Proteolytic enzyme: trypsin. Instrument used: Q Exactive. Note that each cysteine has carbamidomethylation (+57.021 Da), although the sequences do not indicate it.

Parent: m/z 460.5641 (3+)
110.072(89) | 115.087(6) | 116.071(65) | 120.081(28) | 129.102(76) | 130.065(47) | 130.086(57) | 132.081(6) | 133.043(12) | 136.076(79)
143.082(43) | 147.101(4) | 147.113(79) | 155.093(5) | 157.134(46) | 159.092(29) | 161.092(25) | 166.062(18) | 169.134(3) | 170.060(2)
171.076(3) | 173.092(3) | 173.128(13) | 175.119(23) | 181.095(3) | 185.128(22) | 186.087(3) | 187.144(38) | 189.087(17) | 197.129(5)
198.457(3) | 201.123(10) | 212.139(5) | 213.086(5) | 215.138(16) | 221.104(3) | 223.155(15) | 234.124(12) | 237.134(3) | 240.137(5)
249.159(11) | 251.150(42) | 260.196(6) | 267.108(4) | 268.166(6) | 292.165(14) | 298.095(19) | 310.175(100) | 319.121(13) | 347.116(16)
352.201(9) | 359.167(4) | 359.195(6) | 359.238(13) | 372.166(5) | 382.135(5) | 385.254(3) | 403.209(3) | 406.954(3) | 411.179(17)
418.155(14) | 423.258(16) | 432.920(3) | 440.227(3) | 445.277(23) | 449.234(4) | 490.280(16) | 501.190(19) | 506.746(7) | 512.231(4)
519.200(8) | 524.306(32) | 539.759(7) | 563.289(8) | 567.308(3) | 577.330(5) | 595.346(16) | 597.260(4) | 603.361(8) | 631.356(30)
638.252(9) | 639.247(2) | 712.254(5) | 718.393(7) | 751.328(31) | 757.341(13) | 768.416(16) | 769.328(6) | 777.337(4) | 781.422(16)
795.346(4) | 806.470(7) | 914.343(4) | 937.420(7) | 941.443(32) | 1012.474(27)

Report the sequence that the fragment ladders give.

The uncharged mass of the precursor at m/z 460.5641 (3+) is 1378.670 Da.

The y ions, taken from the C-terminus, build up from water plus a proton (19.018):
y1 147.113: +128.095 = K
y2 310.175: +163.062 = Y
y3 423.258: +113.083 = L/I
y4 524.306: +101.048 = T
y5 595.346: +71.040 = A
y6 781.422: +186.076 = W
y7 941.443: +160.021 = C(+57.02)
Between the last y ion and the whole peptide (MH+): 438.23 = a gap of unknown composition

Together the steps give (438.23 Da)CWATLYK, with each open stretch written as its mass. Read L as L or I.

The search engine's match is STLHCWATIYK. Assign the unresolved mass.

Gap 438.23 -> STLH (438.223)
Its calculated mass is 1378.670 Da, and the precursor gives 1378.670.

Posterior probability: 99%
Fragment ions:
- 110.072: imm. H
- 129.102: y1-H2O
- 130.086: y1-NH3
- 133.043: imm. C(cam)
- 136.076: imm. Y
- 147.113: y1
- 159.092: imm. W
- 161.092: a2
- 171.076: b2-H2O
- 189.087: b2
- 292.165: y2-H2O
- 310.175: y2
- 411.179: int. LHC
- 418.155: int. CWA
- 423.258: y3
- 512.231: int. TLHC
- 519.200: int. CWAT
- 524.306: y4
- 539.759: y8 2+
- 577.330: y5-H2O
- 595.346: y5
- 597.260: int. LHCW
- 781.422: y6
- 941.443: y7